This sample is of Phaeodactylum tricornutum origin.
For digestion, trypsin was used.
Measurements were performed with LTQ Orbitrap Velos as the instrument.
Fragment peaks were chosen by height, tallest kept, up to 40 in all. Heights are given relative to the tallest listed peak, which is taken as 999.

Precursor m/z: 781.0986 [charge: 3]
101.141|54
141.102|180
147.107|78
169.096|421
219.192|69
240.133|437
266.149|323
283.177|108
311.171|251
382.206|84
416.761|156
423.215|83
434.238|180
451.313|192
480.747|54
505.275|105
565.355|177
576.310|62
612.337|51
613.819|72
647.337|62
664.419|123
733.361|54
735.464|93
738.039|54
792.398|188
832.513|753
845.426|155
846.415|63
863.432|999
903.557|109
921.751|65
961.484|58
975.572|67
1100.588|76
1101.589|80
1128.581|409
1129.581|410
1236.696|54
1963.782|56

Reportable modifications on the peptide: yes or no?
Yes: an iTRAQ 8-plex tag on the N-terminus and an iTRAQ 8-plex tag on K19.

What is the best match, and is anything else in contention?
[iTRAQ8plex]-AEGETAPPAPAAAAPAVNK[iTRAQ8plex]
Chance of being right: 99%

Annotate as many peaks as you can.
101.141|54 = ?
141.102|180 = int AP-28
147.107|78 = ?
169.096|421 = int AP
219.192|69 = ?
240.133|437 = int APA
266.149|323 = int APP
283.177|108 = y2^2+
311.171|251 = int APAA
382.206|84 = int PAVN
416.761|156 = y5^2+
423.215|83 = ?
434.238|180 = int PPAPA
451.313|192 = y1
480.747|54 = ?
505.275|105 = int PPAPAA
565.355|177 = y2
576.310|62 = ?
612.337|51 = ?
613.819|72 = ?
647.337|62 = ?
664.419|123 = y3
733.361|54 = ?
735.464|93 = y4
738.039|54 = ?
792.398|188 = b5
832.513|753 = y5
845.426|155 = b6-18
846.415|63 = ?
863.432|999 = b6
903.557|109 = y6
921.751|65 = ?
961.484|58 = ?
975.572|67 = ?
1100.588|76 = a9
1101.589|80 = a9 isotope
1128.581|409 = b9
1129.581|410 = b9 isotope
1236.696|54 = ?
1963.782|56 = ?